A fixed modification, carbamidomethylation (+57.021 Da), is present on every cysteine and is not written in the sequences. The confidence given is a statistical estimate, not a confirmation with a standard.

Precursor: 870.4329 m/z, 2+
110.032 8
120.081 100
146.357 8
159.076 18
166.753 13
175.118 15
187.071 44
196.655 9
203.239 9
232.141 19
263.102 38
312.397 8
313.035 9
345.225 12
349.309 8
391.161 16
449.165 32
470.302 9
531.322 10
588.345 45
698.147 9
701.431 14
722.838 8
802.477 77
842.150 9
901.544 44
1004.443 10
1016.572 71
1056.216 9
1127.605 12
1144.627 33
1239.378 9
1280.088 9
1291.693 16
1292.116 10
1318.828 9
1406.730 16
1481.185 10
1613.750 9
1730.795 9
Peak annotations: y1 175.118 | y2 232.141 | y3 345.225 | y5 531.322 | y6 588.345 | y7 701.431 | y8 802.477 | y9 901.544 | y10 1016.572 | y11 1144.627 | y12 1291.693 | y13 1406.730 | b2 187.071 | b4 449.165 | y11-17 1127.605 | a2 159.076 | int(FD) 263.102 | int(DFQ) 391.161 | immonium F 120.081
Candidates: {"DAFDFQDVTLGSVLGR": "confident, 99%"}
PTMs: none | Calculated monoisotopic mass: 1738.8526 Da | Mass error: -0.8 ppm | Bond coverage: 13 of 15 | Protein: Peroxisomal acyl-coenzyme A oxidase 1 (ACOX1, Q15067)

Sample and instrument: The material is from Homo sapiens. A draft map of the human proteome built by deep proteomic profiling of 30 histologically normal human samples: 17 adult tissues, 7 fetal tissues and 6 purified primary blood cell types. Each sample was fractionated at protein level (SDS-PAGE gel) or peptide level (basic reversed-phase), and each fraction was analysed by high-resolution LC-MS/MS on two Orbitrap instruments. The sample: clinical group: histologically normal; time: adult; material: liver; extract: basic reversed-phase peptide fractionation; method: basic reversed-phase fractionation, LTQ Orbitrap Velos; fraction: 17. Fragmentation method: HCD.